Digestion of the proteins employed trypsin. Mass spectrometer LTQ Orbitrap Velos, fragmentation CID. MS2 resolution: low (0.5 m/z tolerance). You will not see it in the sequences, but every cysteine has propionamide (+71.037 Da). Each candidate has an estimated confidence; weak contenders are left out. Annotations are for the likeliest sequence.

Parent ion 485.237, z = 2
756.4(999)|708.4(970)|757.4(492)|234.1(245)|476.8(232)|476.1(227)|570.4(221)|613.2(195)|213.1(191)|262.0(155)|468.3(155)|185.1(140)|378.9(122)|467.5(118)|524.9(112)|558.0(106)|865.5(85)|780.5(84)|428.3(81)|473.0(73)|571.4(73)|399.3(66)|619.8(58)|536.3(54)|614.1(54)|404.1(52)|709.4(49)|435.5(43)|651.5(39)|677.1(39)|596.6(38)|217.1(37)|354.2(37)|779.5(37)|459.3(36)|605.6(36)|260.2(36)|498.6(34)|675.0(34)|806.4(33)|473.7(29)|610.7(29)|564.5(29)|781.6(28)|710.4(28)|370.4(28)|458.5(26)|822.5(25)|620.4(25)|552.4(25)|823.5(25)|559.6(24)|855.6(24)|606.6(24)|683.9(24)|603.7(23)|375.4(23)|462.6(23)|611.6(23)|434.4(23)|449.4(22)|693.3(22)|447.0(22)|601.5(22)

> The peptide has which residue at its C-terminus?
The residue is lysine (K).

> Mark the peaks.
y2 = 260.2, y4 = 536.3, y6 = 708.4, y7 2+ = 428.3, b2 = 262.0, b6-NH3 = 693.3, b7-NH3 = 806.4, a2 = 234.1, precursor-H2O 2+ = 476.1, y6 isotope = 709.4

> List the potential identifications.
1. NFGDFEIK (99%)

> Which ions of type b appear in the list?
b2.

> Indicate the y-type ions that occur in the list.
y2, y4, y6 and y7.

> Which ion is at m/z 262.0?
The peak at m/z 262.0 is b2: the first 2 residues (NF), charge 1+.